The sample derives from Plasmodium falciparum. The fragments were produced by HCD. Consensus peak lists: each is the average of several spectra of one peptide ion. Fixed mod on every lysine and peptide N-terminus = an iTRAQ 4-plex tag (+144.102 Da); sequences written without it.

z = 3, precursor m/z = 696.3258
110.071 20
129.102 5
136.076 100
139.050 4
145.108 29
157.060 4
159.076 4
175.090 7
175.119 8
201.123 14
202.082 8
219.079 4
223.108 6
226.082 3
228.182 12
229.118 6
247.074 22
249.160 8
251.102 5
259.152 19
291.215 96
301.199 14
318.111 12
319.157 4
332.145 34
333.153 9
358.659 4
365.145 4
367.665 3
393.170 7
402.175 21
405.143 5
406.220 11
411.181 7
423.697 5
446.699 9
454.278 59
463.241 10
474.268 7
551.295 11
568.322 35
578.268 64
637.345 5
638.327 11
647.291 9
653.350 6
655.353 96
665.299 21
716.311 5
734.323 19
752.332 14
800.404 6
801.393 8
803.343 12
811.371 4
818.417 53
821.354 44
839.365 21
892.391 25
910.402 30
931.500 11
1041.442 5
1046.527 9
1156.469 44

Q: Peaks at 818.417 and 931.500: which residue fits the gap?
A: gap=113.083; residue=leucine or isoleucine (L/I); residue mass=113.084

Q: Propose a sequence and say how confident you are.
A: NFGDSSSAMDLYSNYK, secure

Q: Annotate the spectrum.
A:
mz,ion
136.076,Imm-Y
145.108,cleaved tag
159.076,int SA
201.123,int DL-CO
202.082,int SN
219.079,int MD-CO
223.108,int YS-CO
229.118,int DL
247.074,int MD
251.102,int YS
259.152,b1
291.215,y1
318.111,int AMD
365.145,int YSN
405.143,int SAMD
406.220,b2
454.278,y2
463.241,b3
551.295,y3-NH3
568.322,y3
578.268,b4
637.345,y4-H2O
638.327,y4-NH3
647.291,b5-H2O
655.353,y4
665.299,b5
734.323,b6-H2O
752.332,b6
800.404,y5-H2O
801.393,y5-NH3
811.371,a7
818.417,y5
821.354,b7-H2O
839.365,b7
892.391,b8-H2O
910.402,b8
931.500,y6
1041.442,b9
1046.527,y7
1156.469,b10

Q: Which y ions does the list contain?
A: y1, y2, y3, y4, y5, y6 and y7.

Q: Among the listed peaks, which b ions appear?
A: b1, b2, b3, b4, b5, b6, b7, b8, b9 and b10.

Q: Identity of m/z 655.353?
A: m/z 655.353 corresponds to y4, i.e. the last 4 residues (SNYK), charge 1+.